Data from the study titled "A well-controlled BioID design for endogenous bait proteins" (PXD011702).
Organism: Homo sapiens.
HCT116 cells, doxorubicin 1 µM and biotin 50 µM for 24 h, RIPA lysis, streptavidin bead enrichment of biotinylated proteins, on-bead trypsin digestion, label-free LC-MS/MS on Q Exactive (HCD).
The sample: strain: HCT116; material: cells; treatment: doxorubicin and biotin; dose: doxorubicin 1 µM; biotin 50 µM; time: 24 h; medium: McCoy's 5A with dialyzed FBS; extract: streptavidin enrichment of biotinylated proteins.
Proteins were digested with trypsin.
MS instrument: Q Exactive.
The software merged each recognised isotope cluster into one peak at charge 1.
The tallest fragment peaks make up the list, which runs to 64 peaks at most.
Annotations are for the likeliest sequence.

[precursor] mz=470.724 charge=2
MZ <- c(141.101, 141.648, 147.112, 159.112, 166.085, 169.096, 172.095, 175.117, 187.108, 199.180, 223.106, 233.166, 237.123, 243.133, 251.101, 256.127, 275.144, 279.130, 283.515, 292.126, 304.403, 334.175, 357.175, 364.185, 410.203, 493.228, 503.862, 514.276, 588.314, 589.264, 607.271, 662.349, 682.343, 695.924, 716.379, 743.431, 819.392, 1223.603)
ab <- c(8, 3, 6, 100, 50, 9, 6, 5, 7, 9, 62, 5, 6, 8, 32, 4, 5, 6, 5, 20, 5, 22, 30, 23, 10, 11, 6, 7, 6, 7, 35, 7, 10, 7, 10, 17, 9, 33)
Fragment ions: 166.09 (y(1) +F), 237.12 (y(2) +A), 334.18 (y(3) +P), 251.10 (b(2) +SY), 364.19 (b(3) +L), 493.23 (b(4) +E), 607.27 (b(5) +N), 589.26 (b(5)-18), 223.11 (a(2)), 141.10 (int(PA-28)), 169.10 (int(PA)), 243.13 (int(LE)), 357.18 (int(LEN))
Peptide candidates:
1. SYLENPAF - high, 99%
PTMs: none
Elemental formula: C44H61N9O14
Theoretical neutral mass: 939.4338 Da
Intensity explained: 50%
Bonds covered: 6 of 7
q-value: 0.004
From protein: Lipoamide acyltransferase component of branched-chain alpha-keto acid dehydrogenase complex, mitochondrial (DBT, P11182)
Residues: 469-476
Order taken from the database: S1-Y2